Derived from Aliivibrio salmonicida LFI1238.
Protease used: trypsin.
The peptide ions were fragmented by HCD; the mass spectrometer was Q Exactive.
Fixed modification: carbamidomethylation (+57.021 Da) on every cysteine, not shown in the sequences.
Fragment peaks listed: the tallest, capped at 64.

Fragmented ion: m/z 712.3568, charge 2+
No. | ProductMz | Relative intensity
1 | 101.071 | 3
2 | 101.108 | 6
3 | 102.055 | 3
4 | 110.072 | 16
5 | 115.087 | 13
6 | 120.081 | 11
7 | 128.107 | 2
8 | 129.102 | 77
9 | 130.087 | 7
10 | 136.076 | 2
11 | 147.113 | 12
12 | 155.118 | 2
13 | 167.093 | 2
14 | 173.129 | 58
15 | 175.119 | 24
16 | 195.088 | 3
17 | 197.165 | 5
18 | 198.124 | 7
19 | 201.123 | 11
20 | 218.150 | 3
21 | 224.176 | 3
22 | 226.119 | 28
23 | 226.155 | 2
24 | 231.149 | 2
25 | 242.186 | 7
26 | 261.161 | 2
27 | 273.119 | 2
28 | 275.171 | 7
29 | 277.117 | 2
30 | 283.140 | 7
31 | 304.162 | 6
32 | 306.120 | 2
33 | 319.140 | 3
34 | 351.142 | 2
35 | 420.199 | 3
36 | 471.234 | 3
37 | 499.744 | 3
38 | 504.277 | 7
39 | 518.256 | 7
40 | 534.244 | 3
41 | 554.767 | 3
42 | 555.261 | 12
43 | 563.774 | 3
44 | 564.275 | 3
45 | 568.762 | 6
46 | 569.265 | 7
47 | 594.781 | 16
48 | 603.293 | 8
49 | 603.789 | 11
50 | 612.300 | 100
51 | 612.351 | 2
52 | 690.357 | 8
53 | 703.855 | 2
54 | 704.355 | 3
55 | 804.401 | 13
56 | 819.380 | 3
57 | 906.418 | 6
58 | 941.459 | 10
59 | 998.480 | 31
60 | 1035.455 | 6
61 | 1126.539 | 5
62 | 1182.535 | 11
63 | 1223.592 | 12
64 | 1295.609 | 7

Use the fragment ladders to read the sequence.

With a charge of 2+, the precursor at m/z 712.3568 amounts to 1422.699 Da as a neutral molecule.

For the y series, read from the C-terminus and start from water plus a proton (19.018):
y1 147.113: +128.095 = K
y2 218.150: +71.037 = A
y3 275.171: +57.021 = G
y5 518.256: +243.085 = a gap (could be D + Q, or E + N, or G + W, in either order)
y? 704.355: +186.099 = a gap (could be W, or S + V, in either order)
y? 819.380: +115.025 = D
y? 906.418: +87.038 = S
y? 1035.455: +129.037 = E
y? 1182.535: +147.080 = F
y? 1295.609: +113.074 = L/I
Spacing between the final y ion and MH+: 128.10 = K

Sequence with mass gaps: KLFESD<gap 186.099><gap 243.085>GAK. Leu and Ile weigh the same, so both are written L.

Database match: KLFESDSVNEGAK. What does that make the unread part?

186.099 Da is SV, whose residues add up to 186.100.
243.085 Da is NE, whose residues add up to 243.086.
Its calculated mass is 1422.699 Da, and the precursor gives 1422.699.

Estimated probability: 99%
Matched peaks: y1-H2O = 129.102 | b11-H2O++ = 594.781 | y1 = 147.113 | y11 = 1182.535 | b11++ = 603.789 | y2-NH3 = 201.123 | imm(F) = 120.081 | y12 = 1295.609 | y1-NH3 = 130.087 | y5 = 518.256 | y3 = 275.171 | b2 = 242.186 | y9 = 906.418 | a1 = 101.108 | y10 = 1035.455 | y2 = 218.150 | y7 = 704.355 | y8 = 819.380 | imm(E) = 102.055 | b2-H2O = 224.176
Probably mixed in: TVPQGHNWTVER/2 at m/z 712.36, with y1 = 175.119 | y2 = 304.162 | y4 = 504.277 | y5 = 690.357 | y6 = 804.401 | y7 = 941.459 | y8 = 998.480 | y9 = 1126.539 | y10 = 1223.592